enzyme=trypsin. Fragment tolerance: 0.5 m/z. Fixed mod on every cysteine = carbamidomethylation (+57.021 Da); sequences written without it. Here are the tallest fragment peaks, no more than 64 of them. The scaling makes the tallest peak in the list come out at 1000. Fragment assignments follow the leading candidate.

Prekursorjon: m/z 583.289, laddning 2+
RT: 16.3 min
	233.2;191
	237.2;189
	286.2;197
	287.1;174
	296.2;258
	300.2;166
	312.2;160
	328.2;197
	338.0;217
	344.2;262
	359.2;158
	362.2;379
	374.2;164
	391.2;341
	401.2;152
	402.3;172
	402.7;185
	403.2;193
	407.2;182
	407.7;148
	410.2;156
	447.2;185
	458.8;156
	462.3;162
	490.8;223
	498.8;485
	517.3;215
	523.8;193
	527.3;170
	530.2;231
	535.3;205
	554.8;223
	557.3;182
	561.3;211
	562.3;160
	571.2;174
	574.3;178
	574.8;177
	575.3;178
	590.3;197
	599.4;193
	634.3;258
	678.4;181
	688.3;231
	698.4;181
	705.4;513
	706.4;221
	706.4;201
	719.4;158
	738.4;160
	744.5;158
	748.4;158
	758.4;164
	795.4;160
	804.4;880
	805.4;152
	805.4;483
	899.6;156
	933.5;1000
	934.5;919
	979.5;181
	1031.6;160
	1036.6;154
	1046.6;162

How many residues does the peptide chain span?
A total of 10 residues.

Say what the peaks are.
y2 (233.2) | y3 (362.2) | b3 (359.2) | b5 (634.3) | b6 (705.4) | b7 (804.4) | b8 (933.5) | b9 (1046.6) | y3-H2O (344.2) | b6-NH3 (688.3) | parent-H2O²⁺ (574.3) | b6 M+1 (706.4) | b7 M+1 (805.4)

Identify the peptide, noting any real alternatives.
DKDQFAVEIT
Certainty: firm

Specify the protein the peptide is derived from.
NADPH--cytochrome P450 reductase (NCP1, P16603), residues 393 to 402.